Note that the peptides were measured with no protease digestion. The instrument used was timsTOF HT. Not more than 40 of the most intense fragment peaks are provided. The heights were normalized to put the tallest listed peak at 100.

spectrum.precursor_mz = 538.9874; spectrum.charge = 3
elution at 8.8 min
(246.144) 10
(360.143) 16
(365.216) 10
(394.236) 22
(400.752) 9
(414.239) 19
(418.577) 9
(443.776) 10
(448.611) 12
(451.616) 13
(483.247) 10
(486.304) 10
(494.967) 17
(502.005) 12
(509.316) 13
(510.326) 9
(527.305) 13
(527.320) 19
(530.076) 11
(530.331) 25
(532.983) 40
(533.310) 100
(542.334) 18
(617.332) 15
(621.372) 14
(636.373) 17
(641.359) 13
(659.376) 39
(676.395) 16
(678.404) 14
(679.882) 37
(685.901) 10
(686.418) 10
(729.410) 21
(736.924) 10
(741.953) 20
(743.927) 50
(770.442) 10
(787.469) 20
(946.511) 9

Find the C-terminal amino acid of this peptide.
Asparagine, symbol N.

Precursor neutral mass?
1613.940 Da, found by subtracting 1.00728 from the m/z and multiplying the difference by 3.

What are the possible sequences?
KKTEEIVKEGKVLN 99%

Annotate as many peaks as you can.
246.14 [y2]; 530.33 [y5]; 659.38 [y6]; 787.47 [y7]; 394.24 [y7 2+]; 443.78 [y8 2+]; 679.88 [y12 2+]; 743.93 [y13 2+]; 729.41 [b6]; 365.22 [b6 2+]; 741.95 [b13 2+]; 641.36 [y6-H2O]; 770.44 [y7-NH3]; 676.40 [b12-H2O 2+]; 532.98 [precursor-H2O 3+]; 533.31 [precursor-NH3 3+]; 360.14 [TEE internal]